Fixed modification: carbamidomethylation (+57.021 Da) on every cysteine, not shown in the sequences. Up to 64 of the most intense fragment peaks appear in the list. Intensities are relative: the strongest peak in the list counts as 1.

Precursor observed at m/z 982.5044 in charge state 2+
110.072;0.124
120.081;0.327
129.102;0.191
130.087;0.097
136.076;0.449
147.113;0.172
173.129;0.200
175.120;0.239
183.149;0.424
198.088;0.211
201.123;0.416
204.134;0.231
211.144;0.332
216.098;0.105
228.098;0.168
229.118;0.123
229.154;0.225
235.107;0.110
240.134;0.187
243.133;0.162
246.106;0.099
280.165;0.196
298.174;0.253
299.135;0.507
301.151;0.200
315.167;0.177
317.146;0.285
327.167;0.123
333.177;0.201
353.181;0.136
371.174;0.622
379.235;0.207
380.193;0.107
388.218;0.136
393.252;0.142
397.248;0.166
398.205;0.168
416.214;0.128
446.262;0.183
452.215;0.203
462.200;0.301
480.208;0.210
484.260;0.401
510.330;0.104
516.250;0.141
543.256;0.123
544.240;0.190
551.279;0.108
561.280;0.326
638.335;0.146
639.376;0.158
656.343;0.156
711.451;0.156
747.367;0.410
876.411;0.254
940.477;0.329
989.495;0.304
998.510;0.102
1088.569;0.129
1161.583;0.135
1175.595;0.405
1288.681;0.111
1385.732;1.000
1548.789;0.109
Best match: VTGSAYPISVLEWDIEGK [confident, 99%]
Formula: C90H138N20O29
Calculated mass: 1962.9939 Da
Precursor error: +0.2 ppm
Explained intensity: 53%
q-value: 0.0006
Stretches of unproven order: V1-T2, G3-A5, W13-D14
Matched peaks: y1 = 147.113; y2 = 204.134; y3 = 333.177; y4 = 446.262; y6 = 747.367; y7 = 876.411; y8 = 989.495; y9 = 1088.569; y10 = 1175.595; y11 = 1288.681; y12 = 1385.732; y13 = 1548.789; b2 = 201.123; b5 = 416.214; y1-H2O = 129.102; y1-NH3 = 130.087; y3-H2O = 315.167; b3-H2O = 240.134; b4-H2O = 327.167; b5-H2O = 398.205; a2 = 173.129; a5 = 388.218; internal GSA-H2O = 198.088; internal GSA = 216.098; internal TGS-H2O = 228.098; internal TGS = 246.106; internal PIS-H2O = 280.165; internal PIS = 298.174; internal TGSA = 317.146; internal PISV = 397.248; internal PISVL = 510.330; internal LEWD = 544.240; internal PISVLE = 639.376; imm(Y) = 136.076

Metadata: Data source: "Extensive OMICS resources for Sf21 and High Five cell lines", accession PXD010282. The study's record names Spodoptera frugiperda and Trichoplusia ni. Conditions of this sample: strain: Sf21; material: cells; extract: tryptic peptides, high pH reversed-phase prefractionated; method: MaxQuant Andromeda peak list, HCD FTMS. Protease used: trypsin. Note that fragments of known charge are reported as if singly charged.